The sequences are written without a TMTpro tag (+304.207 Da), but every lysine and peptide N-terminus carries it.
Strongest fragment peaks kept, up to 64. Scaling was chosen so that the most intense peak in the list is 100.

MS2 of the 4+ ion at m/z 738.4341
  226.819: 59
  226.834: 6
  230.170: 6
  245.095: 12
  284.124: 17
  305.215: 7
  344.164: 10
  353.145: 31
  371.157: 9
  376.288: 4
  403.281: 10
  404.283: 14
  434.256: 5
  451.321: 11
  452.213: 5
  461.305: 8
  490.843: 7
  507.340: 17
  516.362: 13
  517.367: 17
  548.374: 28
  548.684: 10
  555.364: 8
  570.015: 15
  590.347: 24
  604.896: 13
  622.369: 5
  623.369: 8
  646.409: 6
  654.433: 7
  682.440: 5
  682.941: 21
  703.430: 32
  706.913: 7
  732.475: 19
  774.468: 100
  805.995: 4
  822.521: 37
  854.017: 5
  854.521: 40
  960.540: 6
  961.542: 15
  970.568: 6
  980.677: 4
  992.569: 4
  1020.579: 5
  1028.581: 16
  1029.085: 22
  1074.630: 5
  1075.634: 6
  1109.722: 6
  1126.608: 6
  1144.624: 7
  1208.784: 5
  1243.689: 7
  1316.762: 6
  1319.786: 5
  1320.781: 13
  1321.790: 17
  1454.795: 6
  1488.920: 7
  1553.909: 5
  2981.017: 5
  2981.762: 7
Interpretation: GVELAPGESVPM(ox)VGVVEKPK
P(correct): 99%
Other candidates: nothing close
Theoretical neutral mass: 2949.7031 Da
Error: +1.4 ppm
Share of listed intensity explained: 54%
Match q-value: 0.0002
Assigned peaks: 774.468 (b5); 854.521 (y10^2); 822.521 (y10-64^2); 703.430 (b4); 548.374 (y2); 590.347 (b3); 682.941 (y7^2); 732.475 (y8^2); 284.124 (int(PGE)); 570.015 (y10^3); 604.896 (y5^2); 245.095 (int(PM(ox))); 451.321 (y1); 344.164 (int(VPM(ox))); 371.157 (int(PGES)); 555.364 (y4^2); 461.305 (b2); 1144.624 (b9); 654.433 (y6^2); 305.215 (tag ion); 1243.689 (b10); 490.843 (y3^2); 1109.722 (y4); 1126.608 (b9-18); 1208.784 (y5); 805.995 (y9^2); 980.677 (y3)

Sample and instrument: For digestion, trypsin was used. Instrument for these spectra: Orbitrap Fusion Lumos.